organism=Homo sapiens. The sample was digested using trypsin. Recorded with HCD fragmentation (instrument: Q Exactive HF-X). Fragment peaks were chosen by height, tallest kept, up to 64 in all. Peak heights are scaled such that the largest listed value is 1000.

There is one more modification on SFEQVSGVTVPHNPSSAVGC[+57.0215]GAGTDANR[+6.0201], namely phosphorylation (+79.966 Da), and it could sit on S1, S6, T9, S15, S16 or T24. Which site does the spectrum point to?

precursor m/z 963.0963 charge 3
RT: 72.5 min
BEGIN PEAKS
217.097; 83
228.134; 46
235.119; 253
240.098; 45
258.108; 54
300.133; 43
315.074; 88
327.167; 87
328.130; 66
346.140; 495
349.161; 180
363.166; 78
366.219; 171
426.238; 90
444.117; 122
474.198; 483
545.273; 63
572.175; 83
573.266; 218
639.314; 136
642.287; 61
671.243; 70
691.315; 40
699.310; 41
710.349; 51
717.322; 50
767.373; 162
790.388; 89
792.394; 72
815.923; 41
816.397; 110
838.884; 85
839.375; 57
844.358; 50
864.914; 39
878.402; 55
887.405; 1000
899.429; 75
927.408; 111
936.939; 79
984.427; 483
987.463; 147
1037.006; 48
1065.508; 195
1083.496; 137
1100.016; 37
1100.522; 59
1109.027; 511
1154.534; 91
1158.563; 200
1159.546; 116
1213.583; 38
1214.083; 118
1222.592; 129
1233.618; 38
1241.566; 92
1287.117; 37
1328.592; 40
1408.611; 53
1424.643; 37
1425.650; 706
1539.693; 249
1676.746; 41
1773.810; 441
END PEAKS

The site is S1: S[+79.9663]FEQVSGVTVPHNPSSAVGC[+57.0215]GAGTDANR[+6.0201]. y23(2+) at 1109.027, y24(2+) at 1158.563 and y25(2+) at 1222.592: consistent with S1, not with S6. y22(2+) at 1065.508, y23(2+) at 1109.027 and y24(2+) at 1158.563 will fit S1 but will not fit T9. S1 accounts for y18(2+) at 887.405, y23(2+) at 1109.027 and y15 at 1425.650, which S15 cannot do.

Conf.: secure
Explained peaks: 366.219 (y3), 639.314 (y6), 710.349 (y7), 767.373 (y8), 927.408 (y9), 984.427 (y10), 1083.496 (y11), 1154.534 (y12), 1241.566 (y13), 1328.592 (y14), 1425.650 (y15), 1539.693 (y16), 1676.746 (y17), 838.884 (y17(2+)), 1773.810 (y18), 887.405 (y18(2+)), 936.939 (y19(2+)), 987.463 (y20(2+)), 1037.006 (y21(2+)), 1065.508 (y22(2+)), 1109.027 (y23(2+)), 1158.563 (y24(2+)), 1222.592 (y25(2+)), 1287.117 (y26(2+)), 315.074 (b2), 444.117 (b3), 572.175 (b4), 671.243 (b5), 1408.611 (y15-17), 878.402 (y18-18(2+)), 1100.016 (y23-18(2+)), 1213.583 (y25-18(2+)), 1214.083 (y25-17(2+)), 217.097 (b2-98), 346.140 (b3-98), 474.198 (b4-98), 573.266 (b5-98), 717.322 (b7-98), 228.134 (internal-QV), 235.119 (internal-PH), 240.098 (internal-EQ-18), 258.108 (internal-EQ), 349.161 (internal-PHN), 1100.522 (y23-18(2+) iso1)